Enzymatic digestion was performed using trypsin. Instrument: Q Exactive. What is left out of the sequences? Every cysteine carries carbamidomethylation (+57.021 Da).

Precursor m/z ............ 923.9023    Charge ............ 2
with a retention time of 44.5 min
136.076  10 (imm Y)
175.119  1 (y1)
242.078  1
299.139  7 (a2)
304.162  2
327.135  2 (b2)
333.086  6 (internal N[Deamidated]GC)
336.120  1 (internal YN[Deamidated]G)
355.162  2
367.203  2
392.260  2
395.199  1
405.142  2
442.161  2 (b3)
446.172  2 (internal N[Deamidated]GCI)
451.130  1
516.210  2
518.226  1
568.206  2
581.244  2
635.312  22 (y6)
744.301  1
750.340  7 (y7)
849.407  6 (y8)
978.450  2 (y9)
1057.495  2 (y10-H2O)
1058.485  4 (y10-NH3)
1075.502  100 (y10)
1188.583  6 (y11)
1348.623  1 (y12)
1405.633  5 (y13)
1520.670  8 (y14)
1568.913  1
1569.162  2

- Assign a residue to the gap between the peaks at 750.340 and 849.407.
  The step is 99.067; valine (V) has residue mass 99.068 and matches it.

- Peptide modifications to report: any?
  Yes, it carries deamidation on N3.

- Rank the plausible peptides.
  YYN[Deamidated]GCIPEVDGTQSSR (confident, 99%)

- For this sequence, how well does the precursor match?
  Against the calculated m/z of 923.8992, the error is +3.3 ppm.

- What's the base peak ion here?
  m/z 1075.502: y10, the last 10 residues (PEVDGTQSSR), charge 1+.

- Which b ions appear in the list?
  b2 and b3.